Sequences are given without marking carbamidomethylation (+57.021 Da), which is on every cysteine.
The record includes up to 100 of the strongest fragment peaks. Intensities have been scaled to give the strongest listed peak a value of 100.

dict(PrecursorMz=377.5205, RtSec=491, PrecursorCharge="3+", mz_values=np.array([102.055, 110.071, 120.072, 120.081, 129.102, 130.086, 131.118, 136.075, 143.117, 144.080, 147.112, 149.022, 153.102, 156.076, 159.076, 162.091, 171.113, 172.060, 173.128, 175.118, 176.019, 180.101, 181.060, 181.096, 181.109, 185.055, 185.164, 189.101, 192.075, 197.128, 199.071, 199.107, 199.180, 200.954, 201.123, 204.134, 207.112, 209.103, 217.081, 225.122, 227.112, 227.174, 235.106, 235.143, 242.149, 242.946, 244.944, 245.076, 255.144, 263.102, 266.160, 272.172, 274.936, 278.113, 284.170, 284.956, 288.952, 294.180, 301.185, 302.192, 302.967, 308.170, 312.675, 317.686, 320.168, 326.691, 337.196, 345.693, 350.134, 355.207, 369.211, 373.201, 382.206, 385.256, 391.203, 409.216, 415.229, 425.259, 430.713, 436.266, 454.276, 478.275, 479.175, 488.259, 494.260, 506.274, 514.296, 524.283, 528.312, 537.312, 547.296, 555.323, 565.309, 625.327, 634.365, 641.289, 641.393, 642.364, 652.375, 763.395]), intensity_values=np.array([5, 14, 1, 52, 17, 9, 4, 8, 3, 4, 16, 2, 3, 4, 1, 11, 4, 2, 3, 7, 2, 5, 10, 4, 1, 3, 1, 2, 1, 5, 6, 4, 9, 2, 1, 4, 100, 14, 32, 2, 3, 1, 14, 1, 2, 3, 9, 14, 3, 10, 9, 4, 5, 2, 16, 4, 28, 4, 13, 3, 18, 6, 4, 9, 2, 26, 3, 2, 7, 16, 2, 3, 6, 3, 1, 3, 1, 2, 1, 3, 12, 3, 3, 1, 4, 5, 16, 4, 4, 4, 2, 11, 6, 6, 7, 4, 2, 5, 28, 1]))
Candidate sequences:
- SFDEPTVAHK, 99%
Mods: none
Theoretical neutral mass: 1129.5404 Da
Mass error: -0.6 ppm
Cleavages seen: 8 of 9
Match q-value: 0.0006
Species: Dictyostelium discoideum
Order not shown by the fragments: S1-F2
Peak labels: 207.11 a2, 120.08 imm(F), 217.08 DE-CO internal, 652.38 y6, 326.69 y6²⁺, 129.10 y1-H2O, 284.17 y2, 355.21 y3, 147.11 y1, 245.08 DE internal, 110.07 imm(H), 209.10 AH internal, 235.11 b2, 454.28 y4, 555.32 y5, 263.10 FD internal, 317.69 y6-H2O²⁺, 130.09 y1-NH3, 266.16 y2-H2O, 350.13 b3, 634.37 y6-H2O, 382.21 y7-H2O²⁺, 308.17 VAH internal, 102.06 imm(E), 506.27 PTVAH internal, 171.11 VA internal, 199.11 PT internal, 537.31 y5-H2O, 181.10 PT-H2O internal, 337.20 y3-H2O, 143.12 VA-CO internal, 173.13 TV-CO internal, 479.18 b4, 409.22 TVAH internal, 436.27 y4-H2O, 369.21 PTVA internal, 201.12 TV internal, 181.11 AH-CO internal

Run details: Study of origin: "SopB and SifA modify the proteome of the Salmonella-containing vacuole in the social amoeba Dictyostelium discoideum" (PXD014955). The study's record names Dictyostelium discoideum and Salmonella enterica subsp. enterica serovar Typhimurium str. 14028S. Experimental condition: fraction: gel slice 4. The digesting enzyme was trypsin. The fragmentation method was HCD, and the measurements were made on Q Exactive.